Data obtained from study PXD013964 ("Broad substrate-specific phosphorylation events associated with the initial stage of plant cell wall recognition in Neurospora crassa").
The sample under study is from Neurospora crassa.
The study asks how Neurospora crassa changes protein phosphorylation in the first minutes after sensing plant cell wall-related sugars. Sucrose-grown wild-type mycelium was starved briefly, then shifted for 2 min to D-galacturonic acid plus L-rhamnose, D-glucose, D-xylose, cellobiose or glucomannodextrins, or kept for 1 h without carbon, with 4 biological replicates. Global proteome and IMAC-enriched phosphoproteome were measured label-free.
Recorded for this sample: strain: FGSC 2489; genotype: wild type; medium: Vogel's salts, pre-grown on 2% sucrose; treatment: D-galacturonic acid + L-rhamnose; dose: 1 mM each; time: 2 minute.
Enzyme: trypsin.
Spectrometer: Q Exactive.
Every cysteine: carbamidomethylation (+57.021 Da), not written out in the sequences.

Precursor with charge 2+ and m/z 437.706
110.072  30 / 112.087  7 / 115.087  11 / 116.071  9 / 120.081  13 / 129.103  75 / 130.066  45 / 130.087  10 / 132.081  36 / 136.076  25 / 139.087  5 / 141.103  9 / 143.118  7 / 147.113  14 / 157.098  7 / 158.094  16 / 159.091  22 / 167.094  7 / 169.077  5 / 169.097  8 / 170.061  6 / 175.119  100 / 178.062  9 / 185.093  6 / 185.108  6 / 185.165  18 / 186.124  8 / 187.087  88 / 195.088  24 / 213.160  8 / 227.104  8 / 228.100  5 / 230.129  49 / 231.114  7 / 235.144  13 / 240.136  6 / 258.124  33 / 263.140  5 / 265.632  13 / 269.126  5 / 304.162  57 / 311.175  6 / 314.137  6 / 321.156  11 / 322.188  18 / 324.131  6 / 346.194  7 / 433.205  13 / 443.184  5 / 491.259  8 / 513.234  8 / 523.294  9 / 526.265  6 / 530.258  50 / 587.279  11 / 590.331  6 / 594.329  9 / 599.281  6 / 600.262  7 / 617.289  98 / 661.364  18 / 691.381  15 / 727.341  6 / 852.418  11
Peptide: AWSPEER [very strong]
Mods: none
Elemental formula: C38H55N11O13
Calculated mass: 873.3981 Da
Protein match: Multisynthetase complex auxiliary component p43 (NCU06307, Q7SAC3)
Residues: 72-78
Organism: Neurospora crassa
Observed mass: 873.397 Da
Order not fixed by the main ion series: A1-W2
Interpreted peaks:
175.119: y1
304.162: y2
433.205: y3
530.258: y4
265.632: y4++
617.289: y5
258.124: b2
158.094: y1-NH3
513.234: y4-NH3
599.281: y5-H2O
600.262: y5-NH3
230.129: a2
157.098: internal SP-CO
185.093: internal SP
227.104: internal PE
314.137: internal SPE
112.087: imm(R-NH3)
159.091: imm(W)